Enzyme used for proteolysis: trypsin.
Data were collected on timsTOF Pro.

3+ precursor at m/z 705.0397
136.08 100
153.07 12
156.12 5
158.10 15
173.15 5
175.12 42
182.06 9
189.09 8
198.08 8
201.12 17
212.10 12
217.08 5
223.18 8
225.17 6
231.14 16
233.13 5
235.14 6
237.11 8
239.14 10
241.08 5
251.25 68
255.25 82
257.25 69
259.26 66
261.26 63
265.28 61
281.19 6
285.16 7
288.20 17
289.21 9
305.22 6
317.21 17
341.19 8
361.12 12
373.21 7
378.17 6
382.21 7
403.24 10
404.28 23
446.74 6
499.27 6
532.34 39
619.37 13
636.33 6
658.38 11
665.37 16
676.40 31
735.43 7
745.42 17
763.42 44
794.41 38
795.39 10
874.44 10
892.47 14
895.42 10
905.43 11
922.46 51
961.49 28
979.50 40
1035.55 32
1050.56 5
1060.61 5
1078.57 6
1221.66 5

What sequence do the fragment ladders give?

Precursor m/z 705.0397, charge 3+, neutral mass 2112.097 Da.

y series, C-terminal residue first, counted from water plus a proton (19.018):
y1 175.12: +156.10 = R
y2 288.20: +113.08 = L/I
y(n) 665.37: +377.17 = an unread stretch
y(n) 794.41: +129.04 = E
y(n) 922.46: +128.05 = Q
y(n) 1035.55: +113.09 = L/I
y(n) 1221.66: +186.11 = perhaps S + V (order unknown)
Intact peptide (MH+) less the final y ion: 891.44 = an unread stretch

Beginning at a proton (1.007), read the b ions from the N-terminus:
b1 404.28: +403.27 = V with the terminal +304.21
b2 532.34: +128.06 = Q
b3 619.37: +87.03 = S
b4 676.40: +57.03 = G
b5 763.42: +87.02 = S
b6 892.47: +129.05 = E
b7 979.50: +87.03 = S
b8 1078.57: +99.07 = V

Combined: [+304.2071]-VQSGSESVLQE(377.17 Da)LR. These steps give only the mass of each gap. Any L could be I.

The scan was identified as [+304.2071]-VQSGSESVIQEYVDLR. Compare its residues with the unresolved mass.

The gap of 377.17 is YVD, calculated 377.159.
The whole peptide comes to 2112.102 Da, against 2112.097 measured.

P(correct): 99%
Annotated peaks: 136.08 -> Y immonium, 922.46 -> y7, 763.42 -> b5, 175.12 -> y1, 979.50 -> b7, 532.34 -> b2, 794.41 -> y6, 1035.55 -> y8, 676.40 -> b4, 961.49 -> b7-H2O, 404.28 -> b1, 745.42 -> b5-H2O, 288.20 -> y2, 665.37 -> y5, 158.10 -> y1-NH3, 892.47 -> b6, 619.37 -> b3, 905.43 -> y7-NH3, 658.38 -> b4-H2O, 735.43 -> a5, 378.17 -> int YVD, 1078.57 -> b8, 305.22 -> tag ion, 217.08 -> int SE, 1221.66 -> y10